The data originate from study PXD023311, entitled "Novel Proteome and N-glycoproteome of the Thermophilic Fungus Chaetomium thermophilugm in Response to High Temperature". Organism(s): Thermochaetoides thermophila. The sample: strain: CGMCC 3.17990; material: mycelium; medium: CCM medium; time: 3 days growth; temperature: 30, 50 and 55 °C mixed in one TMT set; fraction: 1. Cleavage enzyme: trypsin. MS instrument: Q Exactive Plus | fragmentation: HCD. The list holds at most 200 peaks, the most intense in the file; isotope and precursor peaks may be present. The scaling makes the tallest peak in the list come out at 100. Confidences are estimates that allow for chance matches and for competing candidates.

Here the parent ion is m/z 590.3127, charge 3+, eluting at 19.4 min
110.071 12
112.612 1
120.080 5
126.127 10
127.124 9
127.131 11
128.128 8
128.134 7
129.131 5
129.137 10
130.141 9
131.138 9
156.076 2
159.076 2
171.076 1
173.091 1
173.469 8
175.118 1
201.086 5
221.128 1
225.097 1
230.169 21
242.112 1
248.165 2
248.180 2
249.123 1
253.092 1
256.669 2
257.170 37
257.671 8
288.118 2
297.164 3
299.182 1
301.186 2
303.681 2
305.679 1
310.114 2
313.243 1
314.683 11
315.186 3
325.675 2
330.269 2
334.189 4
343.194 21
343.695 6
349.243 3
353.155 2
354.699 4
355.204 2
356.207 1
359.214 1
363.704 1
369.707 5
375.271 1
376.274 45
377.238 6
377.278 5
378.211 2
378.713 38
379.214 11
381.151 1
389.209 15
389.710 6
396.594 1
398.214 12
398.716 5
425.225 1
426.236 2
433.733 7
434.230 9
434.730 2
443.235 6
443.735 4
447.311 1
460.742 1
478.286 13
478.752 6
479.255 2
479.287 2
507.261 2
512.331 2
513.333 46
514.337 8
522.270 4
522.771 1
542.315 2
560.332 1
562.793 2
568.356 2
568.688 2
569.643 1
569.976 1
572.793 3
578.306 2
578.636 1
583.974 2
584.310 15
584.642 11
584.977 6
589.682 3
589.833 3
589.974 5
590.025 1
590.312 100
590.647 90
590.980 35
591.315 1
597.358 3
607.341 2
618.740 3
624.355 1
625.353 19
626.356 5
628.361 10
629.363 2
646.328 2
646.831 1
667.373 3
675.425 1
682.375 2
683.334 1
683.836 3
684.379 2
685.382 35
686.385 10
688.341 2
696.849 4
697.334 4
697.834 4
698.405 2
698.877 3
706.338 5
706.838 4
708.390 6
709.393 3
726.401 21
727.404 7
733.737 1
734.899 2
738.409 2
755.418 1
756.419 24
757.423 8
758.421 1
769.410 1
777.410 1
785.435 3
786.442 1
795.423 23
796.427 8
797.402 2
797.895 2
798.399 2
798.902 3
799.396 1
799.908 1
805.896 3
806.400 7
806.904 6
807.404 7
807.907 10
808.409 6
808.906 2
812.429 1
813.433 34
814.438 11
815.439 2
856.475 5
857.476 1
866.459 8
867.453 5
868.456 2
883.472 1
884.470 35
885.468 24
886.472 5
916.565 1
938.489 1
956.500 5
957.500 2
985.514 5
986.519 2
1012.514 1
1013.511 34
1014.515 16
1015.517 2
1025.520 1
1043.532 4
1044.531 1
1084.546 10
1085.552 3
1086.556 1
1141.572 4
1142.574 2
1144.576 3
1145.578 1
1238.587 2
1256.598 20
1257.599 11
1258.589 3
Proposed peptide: [+229.1629]-FTFTSAEAGDHK[+229.1629] 0.99
Matched intensity: 84% | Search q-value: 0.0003 | Protein match: GOLD domain-containing protein (CTHT_0045130, G0S9A5) | Position in protein: 88-99 | Neutral mass: 1767.916 Da
Interpreted peaks: prec^3 (590.312); prec^3+i (590.647); y2 (513.333); y1 (376.274); y5^2 (378.713); y2^2 (257.170); y4 (685.382); b6 (884.470); prec^3+2i (590.980); b7 (1013.511); b5 (813.433); y5 (756.419); b6+i (885.468); b5-H2O (795.423); whole tag (230.169); y4^2 (343.194); b4 (726.401); b10 (1256.598); b3 (625.353); b7+i (1014.515); prec-H2O^3 (584.310); b2 (478.286); imm(H) (110.071); y3^2 (314.683); prec-H2O^3+i (584.642); tag reporter (127.131); b5+i (814.438); y5^2+i (379.214); b10+i (1257.599); y4+i (686.385); y3 (628.361); tag reporter (126.127); tag reporter (129.137); b8 (1084.546); tag reporter (130.141); tag reporter (127.124); tag reporter (131.138); y6-H2O^2 (434.230); y2^2+i (257.671); y5+i (757.423); y2+i (514.337); tag reporter (128.128); b6-H2O (866.459); b5-H2O+i (796.427); tag reporter (128.134); b4+i (727.404); b4-H2O (708.390); y6^2 (443.235); prec-H2O^3+2i (584.977); y4^2+i (343.695); b1 (377.238); y7^2 (478.752); a7 (985.514); b6+2i (886.472); internal-AE (201.086); a6 (856.475); tag reporter (129.131); y7 (956.500); imm(F) (120.080); y1+i (377.278); b3+i (626.356); y5-H2O^2 (369.707); b11^2+i (697.834); y11^2 (696.849); y8^2 (522.270); b11^2 (697.334); y8 (1043.532); b9 (1141.572); y6^2+i (443.735); y4-H2O^2 (334.189); b8+i (1085.552); b4-H2O+i (709.393); a3 (597.358); a1 (349.243); y4-H2O (667.373); a5 (785.435); y3^2+i (315.186); y9^2 (572.793); y9 (1144.576); internal-SAE (288.118); a7+i (986.519); y6-H2O^2+i (434.730); y3+i (629.363); internal-SA (159.076); b2+i (479.287); b7+2i (1015.517); b9+i (1142.574); a4 (698.405); y7^2+i (479.255); y7+i (957.500); b3-H2O (607.341); y10^2 (646.328); b5+2i (815.439); b10-H2O (1238.587); internal-GDH (310.114); y11-NH3^2 (688.341); y5-H2O (738.409); y8^2+i (522.771); internal-DH-CO (225.097); y3-H2O^2 (305.679); a6+i (857.476); prec^3+3i (591.315); y8+i (1044.531); internal-TF-CO (221.128); a5+i (786.442); internal-AE-CO (173.091); internal-DH (253.092); y5+2i (758.421); internal-AGDH (381.151); y7-H2O (938.489); b8+2i (1086.556); y10^2+i (646.831); y9+i (1145.578); internal-TF (249.123); y8-H2O (1025.520)